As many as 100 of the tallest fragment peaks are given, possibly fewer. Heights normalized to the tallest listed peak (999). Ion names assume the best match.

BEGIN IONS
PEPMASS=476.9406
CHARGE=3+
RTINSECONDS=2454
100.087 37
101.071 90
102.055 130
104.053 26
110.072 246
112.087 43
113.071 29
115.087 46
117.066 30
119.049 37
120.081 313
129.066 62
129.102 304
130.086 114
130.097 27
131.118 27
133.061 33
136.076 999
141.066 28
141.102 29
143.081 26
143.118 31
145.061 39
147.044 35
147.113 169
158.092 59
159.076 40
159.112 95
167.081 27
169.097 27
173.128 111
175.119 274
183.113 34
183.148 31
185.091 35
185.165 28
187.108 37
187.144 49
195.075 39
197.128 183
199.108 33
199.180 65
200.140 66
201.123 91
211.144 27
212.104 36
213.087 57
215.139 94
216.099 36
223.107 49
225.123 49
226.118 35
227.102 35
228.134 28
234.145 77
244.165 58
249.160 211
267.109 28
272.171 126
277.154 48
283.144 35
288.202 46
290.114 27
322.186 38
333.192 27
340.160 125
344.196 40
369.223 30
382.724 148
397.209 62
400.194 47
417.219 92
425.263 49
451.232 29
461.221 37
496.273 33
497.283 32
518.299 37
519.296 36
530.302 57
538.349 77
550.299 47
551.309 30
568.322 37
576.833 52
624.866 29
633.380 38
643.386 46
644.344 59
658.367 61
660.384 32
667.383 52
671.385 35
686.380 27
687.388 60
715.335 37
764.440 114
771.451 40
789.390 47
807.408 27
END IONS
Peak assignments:
immonium Y	136.076
y_1	175.119
a_2	249.160
y_3	417.219
immonium Q	101.071
y_5	658.367
y_1-NH3	158.092
b_4	530.302
y_9++	576.833
b_2	277.154
y_3-NH3	400.194
b_5	643.386
immonium R-NH3	112.087
b_6	771.451
y_10++	633.380
y_9-NH3++	568.322
y_10-NH3++	624.866
Candidate peptides:
#1 YIRPLQQINQR (0.99)
Modifications: none
Chemical formula: C63H105N21O17
Monoisotopic mass: 1427.7997 Da
Share of listed intensity explained: 31%
Bond coverage: 7 of 10
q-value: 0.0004
Source protein: Structural maintenance of chromosomes protein (glu, Q9U6I2)
Position in protein: 268-278
Protein's organism: Drosophila melanogaster
Observed mass: 1427.800 Da
Residues the ladder does not order: R3-P4, Q7-I8, N9-Q10

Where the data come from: The origin of the sample is Drosophila melanogaster. The protein sample was treated with trypsin for digestion. The instrument was Q Exactive, and the fragmentation method was HCD.